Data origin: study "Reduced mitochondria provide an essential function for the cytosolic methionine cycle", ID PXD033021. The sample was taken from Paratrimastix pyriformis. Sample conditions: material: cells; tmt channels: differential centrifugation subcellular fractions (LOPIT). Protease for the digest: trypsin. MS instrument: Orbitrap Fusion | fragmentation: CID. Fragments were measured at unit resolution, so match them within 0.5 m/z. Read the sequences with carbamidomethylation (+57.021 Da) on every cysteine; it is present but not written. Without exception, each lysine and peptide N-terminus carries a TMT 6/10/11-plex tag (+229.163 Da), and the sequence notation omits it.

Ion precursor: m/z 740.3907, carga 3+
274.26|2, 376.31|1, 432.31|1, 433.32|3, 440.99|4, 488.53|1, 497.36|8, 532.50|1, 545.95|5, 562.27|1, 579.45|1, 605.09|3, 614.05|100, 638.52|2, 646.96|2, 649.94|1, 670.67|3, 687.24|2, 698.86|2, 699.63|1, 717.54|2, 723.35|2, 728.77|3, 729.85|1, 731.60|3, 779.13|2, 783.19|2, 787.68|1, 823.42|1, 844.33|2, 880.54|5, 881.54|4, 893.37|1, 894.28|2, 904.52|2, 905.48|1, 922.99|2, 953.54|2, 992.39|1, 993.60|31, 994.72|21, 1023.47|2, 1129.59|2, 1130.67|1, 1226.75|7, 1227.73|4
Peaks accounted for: 274.26 -> y(2), 497.36 -> b(7) 2+, 545.95 -> b(8) 2+, 614.05 -> y(11) 2+, 670.67 -> y(12) 2+, 698.86 -> y(13) 2+, 880.54 -> b(6), 881.54 -> b(6) 13C, 993.60 -> b(7), 994.72 -> b(7) 13C, 1129.59 -> y(10), 1130.67 -> y(10) 13C, 1226.75 -> y(11), 1227.73 -> y(11) 13C
Likeliest peptide: FTTPFGLPPQGSLEEDVR
Confidence in the match: 0.90
Molecular formula: C98[13C]4H156N23[15N]O31; Monoisotopic mass: 2218.1473 Da; Explained intensity: 77%; Backbone bonds with an ion: 5 of 17; From protein: Uncharacterized protein (PAPYR_6161, A0ABQ8UHC3); Location: 142-159; Order taken from the database: F1-F5, P9-D16, V17-R18